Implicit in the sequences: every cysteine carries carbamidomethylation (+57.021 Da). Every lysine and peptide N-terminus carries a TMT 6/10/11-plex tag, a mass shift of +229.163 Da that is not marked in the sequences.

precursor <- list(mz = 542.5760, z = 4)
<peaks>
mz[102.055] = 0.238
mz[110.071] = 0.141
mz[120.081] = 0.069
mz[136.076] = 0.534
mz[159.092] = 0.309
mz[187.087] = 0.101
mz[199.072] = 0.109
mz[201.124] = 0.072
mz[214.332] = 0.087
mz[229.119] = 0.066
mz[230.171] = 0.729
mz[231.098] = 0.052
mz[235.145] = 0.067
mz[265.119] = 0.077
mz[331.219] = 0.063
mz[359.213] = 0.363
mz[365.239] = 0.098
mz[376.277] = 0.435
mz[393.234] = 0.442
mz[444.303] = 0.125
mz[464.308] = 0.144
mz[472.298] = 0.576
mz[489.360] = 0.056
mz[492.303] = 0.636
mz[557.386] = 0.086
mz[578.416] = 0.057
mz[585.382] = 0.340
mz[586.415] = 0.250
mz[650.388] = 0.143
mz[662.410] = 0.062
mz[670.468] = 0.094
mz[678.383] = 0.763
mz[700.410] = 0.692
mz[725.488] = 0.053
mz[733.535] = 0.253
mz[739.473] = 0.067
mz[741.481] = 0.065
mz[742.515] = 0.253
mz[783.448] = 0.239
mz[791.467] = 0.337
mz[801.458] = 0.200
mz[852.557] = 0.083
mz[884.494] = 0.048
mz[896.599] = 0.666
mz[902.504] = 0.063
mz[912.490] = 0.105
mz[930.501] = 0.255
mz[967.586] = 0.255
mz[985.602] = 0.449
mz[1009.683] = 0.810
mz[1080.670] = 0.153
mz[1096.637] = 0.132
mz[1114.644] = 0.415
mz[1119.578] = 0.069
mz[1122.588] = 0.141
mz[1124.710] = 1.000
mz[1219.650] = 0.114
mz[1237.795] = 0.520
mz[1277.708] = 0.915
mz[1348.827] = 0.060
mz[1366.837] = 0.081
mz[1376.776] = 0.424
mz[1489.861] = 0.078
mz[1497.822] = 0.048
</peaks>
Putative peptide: ELLDTELDLYKK [0.99]
Precursor mass error: -0.3 ppm | Bonds covered: 11 of 11 | Protein's organism: Homo sapiens | Measured neutral mass: 2166.275 Da | Order not fixed by the main ion series: none
Labelled peaks:
<peaks>
mz[102.055] = 0.238 Imm-E
mz[110.071] = 0.141 ?
mz[120.081] = 0.069 ?
mz[136.076] = 0.534 Imm-Y
mz[159.092] = 0.309 ?
mz[187.087] = 0.101 ?
mz[199.072] = 0.109 ?
mz[201.124] = 0.072 internal-LD-CO
mz[214.332] = 0.087 ?
mz[229.119] = 0.066 internal-LD
mz[230.171] = 0.729 cleaved tag
mz[231.098] = 0.052 internal-TE
mz[235.145] = 0.067 ?
mz[265.119] = 0.077 ?
mz[331.219] = 0.063 a1
mz[359.213] = 0.363 b1
mz[365.239] = 0.098 ?
mz[376.277] = 0.435 y1
mz[393.234] = 0.442 ?
mz[444.303] = 0.125 a2
mz[464.308] = 0.144 ?
mz[472.298] = 0.576 b2
mz[489.360] = 0.056 ?
mz[492.303] = 0.636 ?
mz[557.386] = 0.086 a3
mz[578.416] = 0.057 ?
mz[585.382] = 0.340 b3
mz[586.415] = 0.250 ?
mz[650.388] = 0.143 ?
mz[662.410] = 0.062 ?
mz[670.468] = 0.094 ?
mz[678.383] = 0.763 ?
mz[700.410] = 0.692 b4
mz[725.488] = 0.053 ?
mz[733.535] = 0.253 y2
mz[739.473] = 0.067 ?
mz[741.481] = 0.065 ?
mz[742.515] = 0.253 ?
mz[783.448] = 0.239 b5-H2O
mz[791.467] = 0.337 ?
mz[801.458] = 0.200 b5
mz[852.557] = 0.083 ?
mz[884.494] = 0.048 ?
mz[896.599] = 0.666 y3
mz[902.504] = 0.063 a6
mz[912.490] = 0.105 b6-H2O
mz[930.501] = 0.255 b6
mz[967.586] = 0.255 ?
mz[985.602] = 0.449 ?
mz[1009.683] = 0.810 y4
mz[1080.670] = 0.153 ?
mz[1096.637] = 0.132 ?
mz[1114.644] = 0.415 ?
mz[1119.578] = 0.069 ?
mz[1122.588] = 0.141 ?
mz[1124.710] = 1.000 y5
mz[1219.650] = 0.114 ?
mz[1237.795] = 0.520 y6
mz[1277.708] = 0.915 ?
mz[1348.827] = 0.060 y7-H2O
mz[1366.837] = 0.081 y7
mz[1376.776] = 0.424 ?
mz[1489.861] = 0.078 ?
mz[1497.822] = 0.048 ?
</peaks>

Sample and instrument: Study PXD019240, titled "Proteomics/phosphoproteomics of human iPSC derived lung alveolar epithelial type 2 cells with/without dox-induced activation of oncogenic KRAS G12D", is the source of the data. Organism(s): Homo sapiens. The sample: strain: iPSC line with NKX2-1 GFP and SFTPC tdTomato reporters; material: iPSC-derived alveolar epithelial type 2 cells; genotype: doxycycline-inducible KRAS G12D in AAVS1; extract: whole proteome; tmt mix: doxycycline vs vehicle. Proteins were digested with trypsin. The spectra were recorded on Q Exactive HF-X. Multiply charged fragments may be listed at their singly charged m/z, since the data were charge-deconvoluted.